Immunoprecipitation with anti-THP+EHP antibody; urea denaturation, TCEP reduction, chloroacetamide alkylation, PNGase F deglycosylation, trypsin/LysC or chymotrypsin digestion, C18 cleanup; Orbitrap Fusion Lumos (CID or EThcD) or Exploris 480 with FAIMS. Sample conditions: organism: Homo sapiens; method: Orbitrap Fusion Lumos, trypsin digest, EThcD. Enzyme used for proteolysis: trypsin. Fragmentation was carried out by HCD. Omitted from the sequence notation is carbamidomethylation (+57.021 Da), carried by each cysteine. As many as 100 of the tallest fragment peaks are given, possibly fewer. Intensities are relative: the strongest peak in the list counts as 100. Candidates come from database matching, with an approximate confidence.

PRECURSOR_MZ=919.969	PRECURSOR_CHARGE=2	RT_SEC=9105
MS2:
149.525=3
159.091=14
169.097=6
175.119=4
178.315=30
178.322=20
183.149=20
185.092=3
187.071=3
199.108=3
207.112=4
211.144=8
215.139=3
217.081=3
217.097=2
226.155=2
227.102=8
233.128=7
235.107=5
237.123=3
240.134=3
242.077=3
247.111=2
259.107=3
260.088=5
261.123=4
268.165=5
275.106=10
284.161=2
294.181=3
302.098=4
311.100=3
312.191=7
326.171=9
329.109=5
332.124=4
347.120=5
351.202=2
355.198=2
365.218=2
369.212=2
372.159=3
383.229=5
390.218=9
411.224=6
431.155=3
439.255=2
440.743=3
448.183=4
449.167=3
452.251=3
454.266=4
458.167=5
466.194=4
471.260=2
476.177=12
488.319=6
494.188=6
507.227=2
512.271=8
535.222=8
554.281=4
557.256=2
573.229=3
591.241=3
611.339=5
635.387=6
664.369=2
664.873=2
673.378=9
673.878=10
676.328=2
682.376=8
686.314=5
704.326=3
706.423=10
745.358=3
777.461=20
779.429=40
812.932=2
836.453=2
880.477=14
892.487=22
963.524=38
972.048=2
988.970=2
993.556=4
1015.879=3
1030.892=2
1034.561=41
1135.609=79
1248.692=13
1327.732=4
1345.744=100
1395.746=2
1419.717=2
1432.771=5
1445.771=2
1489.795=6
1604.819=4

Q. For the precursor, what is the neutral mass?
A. In daltons, 1837.923, from (m/z − 1.00728) × 2.

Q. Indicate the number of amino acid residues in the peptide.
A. Number of residues: 18.

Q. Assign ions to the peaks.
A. y1 +R 175.119; y4 +SLL 488.319; y5 +F 635.387; y6 +A 706.423; y7 +A 777.461; y8 +D 892.487; y9 +A 963.524; y10 +A 1034.561; y11 +T 1135.609; y12 +I 1248.692; y13 +P 1345.744; y13 2+ 673.378; y14 +S 1432.771; y15 +G 1489.795; y16 +D 1604.819; b2 +FS 235.107; b5 +DGS 494.188; b6 +P 591.241; b7 +I 704.326; y13-H2O 1327.732; y13-H2O 2+ 664.369; b2-H2O 217.097; b3-H2O 332.124; b5-H2O 476.177; b6-H2O 573.229; b7-H2O 686.314; a2 207.112; a5 466.194; a7 676.328; int(PI-CO) 183.149; int(SP) 185.092; int(AD) 187.071; int(PI) 211.144; int(IT) 215.139; int(SDG-H2O) 242.077; int(SDG) 260.088; int(PIT-H2O) 294.181; int(PIT) 312.191; int(SDGS) 347.120; int(GSPI) 355.198; int(PITA) 383.229; int(PITAA) 454.266; y13-H2O 2+ 13C 664.873; y13 2+ 13C 673.878

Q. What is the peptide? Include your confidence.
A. FSDGSPITAADAAFSLLR
P(correct): 99%
Next best: nothing close

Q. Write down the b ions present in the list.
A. b2, b5, b6 and b7.

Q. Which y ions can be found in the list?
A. y1, y4, y5, y6, y7, y8, y9, y10, y11, y12, y13, y14, y15 and y16.

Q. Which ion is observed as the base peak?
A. The annotation at m/z 1345.744 is y13, which stands for the last 13 residues (PITAADAAFSLLR), charge 1+.